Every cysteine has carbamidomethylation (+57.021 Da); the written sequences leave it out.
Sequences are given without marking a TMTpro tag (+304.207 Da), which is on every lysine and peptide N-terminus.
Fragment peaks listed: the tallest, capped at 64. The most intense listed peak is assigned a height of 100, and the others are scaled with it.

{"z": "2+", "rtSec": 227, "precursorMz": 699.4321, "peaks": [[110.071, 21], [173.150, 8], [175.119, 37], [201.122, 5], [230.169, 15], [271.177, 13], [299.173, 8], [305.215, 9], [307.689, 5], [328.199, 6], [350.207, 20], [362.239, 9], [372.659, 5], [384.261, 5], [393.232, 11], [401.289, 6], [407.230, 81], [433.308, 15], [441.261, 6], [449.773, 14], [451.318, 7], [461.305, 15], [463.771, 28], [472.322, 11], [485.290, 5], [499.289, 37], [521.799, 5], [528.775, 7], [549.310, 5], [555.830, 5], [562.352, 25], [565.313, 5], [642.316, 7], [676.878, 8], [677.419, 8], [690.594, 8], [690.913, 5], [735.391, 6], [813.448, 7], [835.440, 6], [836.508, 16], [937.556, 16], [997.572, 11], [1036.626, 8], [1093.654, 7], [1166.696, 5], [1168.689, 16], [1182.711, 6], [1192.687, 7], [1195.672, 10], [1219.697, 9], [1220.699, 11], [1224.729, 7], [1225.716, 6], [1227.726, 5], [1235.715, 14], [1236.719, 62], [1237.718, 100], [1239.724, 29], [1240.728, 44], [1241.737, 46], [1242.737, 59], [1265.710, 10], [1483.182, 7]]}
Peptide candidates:
  GVTHNIALLR	near certain
Molecular formula: C56[13C]7H109N17[15N]2O16
Calculated mass: 1396.8475 Da
Matched intensity: 38%
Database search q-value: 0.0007
Protein: Propionyl-CoA carboxylase alpha chain, mitochondrial (PCCA, P05165)
Protein positions: 477-486
Species: Homo sapiens
Neutral mass: 1396.850 Da
Explained peaks: imm. H 110.071, y_1 175.119, y_2-NH3 271.177, NIA internal 299.173, whole tag 305.215, b_1 362.239, y_3-NH3 384.261, y_3 401.289, b_5^2+ 407.230, a_2 433.308, b_2 461.305, b_6^2+ 463.771, y_4 472.322, b_7^2+ 499.289, b_8^2+ 555.830, b_3 562.352, prec-NH3^2+ 690.913, b_5 813.448, y_7 836.508, y_8 937.556, b_7 997.572, y_9 1036.626

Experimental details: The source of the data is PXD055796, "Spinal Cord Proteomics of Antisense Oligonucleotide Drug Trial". Organism of origin: Homo sapiens. Experimental condition: run type: fraction series; material: spinal cord tissue; extract: high-pH reversed-phase peptide fraction; fraction: 06. Proteins were proteolysed with trypsin. Which instrument and fragmentation? Orbitrap Astral and HCD.